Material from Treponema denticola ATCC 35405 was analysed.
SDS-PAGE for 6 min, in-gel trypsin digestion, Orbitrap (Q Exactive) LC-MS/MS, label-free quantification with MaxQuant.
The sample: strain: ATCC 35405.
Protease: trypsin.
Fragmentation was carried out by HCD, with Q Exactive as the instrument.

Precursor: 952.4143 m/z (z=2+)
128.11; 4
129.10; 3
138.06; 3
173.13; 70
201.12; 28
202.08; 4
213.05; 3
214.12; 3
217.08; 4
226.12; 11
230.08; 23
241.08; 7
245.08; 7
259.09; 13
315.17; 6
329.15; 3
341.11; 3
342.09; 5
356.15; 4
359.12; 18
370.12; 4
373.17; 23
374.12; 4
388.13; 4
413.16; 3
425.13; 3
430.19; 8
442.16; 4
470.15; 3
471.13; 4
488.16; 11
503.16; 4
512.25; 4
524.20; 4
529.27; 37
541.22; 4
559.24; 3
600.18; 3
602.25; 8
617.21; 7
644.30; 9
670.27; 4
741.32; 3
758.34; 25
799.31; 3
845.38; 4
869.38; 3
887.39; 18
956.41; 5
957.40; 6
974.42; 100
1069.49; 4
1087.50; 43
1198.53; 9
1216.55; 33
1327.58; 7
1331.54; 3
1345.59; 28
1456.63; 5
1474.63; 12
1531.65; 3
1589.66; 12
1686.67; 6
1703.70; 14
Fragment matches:
y(3)	373.17
y(4)	529.27
y(5)	644.30
y(6)	758.34
y(7)	887.39
y(8)	974.42
y(9)	1087.50
y(10)	1216.55
y(11)	1345.59
y(12)	1474.63
y(13)	1589.66
y(14)	1703.70
b(2)	201.12
b(3)	315.17
b(4)	430.19
b(5)	559.24
b(13)	1531.65
y(2)-NH3	259.09
y(3)-NH3	356.15
y(4)-NH3	512.25
y(6)-NH3	741.32
y(7)-H2O	869.38
y(8)-H2O	956.41
y(8)-NH3	957.40
y(9)-H2O	1069.49
y(10)-H2O	1198.53
y(11)-H2O	1327.58
y(12)-H2O	1456.63
y(14)-NH3	1686.67
b(4)-NH3	413.16
b(5)-H2O	541.22
b(6)-H2O	670.27
b(7)-H2O	799.31
a(2)	173.13
int(ND-CO)	202.08
int(VN)	214.12
int(SE)	217.08
int(PQ)	226.12
int(ND)	230.08
int(DE)	245.08
int(VND)	329.15
int(NDE-H2O)	341.11
int(NDE)	359.12
int(EEE-H2O)	370.12
int(DEE)	374.12
int(EEE)	388.13
int(NDEE)	488.16
int(DEEE)	503.16
Best hit: TVNDEEEISENDRPQE
Reliability: 0.99
Next best: none close
Error: +3.2 ppm
Explained intensity: 91%
Bond coverage: 12 of 15
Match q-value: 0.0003
Source protein: Chromosome partition protein Smc (smc, Q73ML2)
Protein's organism: Treponema denticola
Measured neutral mass: 1902.814 Da